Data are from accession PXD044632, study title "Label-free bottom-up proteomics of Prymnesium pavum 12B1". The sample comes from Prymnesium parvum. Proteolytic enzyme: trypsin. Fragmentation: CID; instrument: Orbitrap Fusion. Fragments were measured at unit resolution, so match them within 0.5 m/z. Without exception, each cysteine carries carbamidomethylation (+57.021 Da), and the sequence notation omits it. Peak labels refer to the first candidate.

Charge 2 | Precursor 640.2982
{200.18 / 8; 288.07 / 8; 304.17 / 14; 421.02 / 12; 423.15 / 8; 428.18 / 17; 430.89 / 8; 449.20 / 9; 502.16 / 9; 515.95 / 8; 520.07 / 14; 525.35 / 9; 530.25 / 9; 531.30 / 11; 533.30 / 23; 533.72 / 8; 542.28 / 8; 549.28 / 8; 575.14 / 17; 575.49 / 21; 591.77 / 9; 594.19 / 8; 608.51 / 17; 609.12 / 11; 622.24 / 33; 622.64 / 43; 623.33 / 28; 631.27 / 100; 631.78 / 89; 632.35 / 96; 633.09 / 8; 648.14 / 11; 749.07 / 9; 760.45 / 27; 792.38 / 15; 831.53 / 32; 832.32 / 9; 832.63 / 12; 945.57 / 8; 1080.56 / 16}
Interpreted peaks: 304.17: y2, 449.20: b4, 502.16: b5-H2O, 520.07: b5, 533.30: y10++, 575.49: y5, 631.27: parent-H2O++, 632.35: y6, 648.14: b6, 760.45: y7, 831.53: y8
What it could be:
- VDSM(ox)AQGGTLER, 99%
PTMs: oxidation on M4 | Formula: C50H86N16O21S | Error: -4.3 ppm | Cleavages seen: 6 of 11 | Taxon: Prymnesium parvum | Stretches of unproven order: V1-D2, S3-M4, G8-L10, E11-R12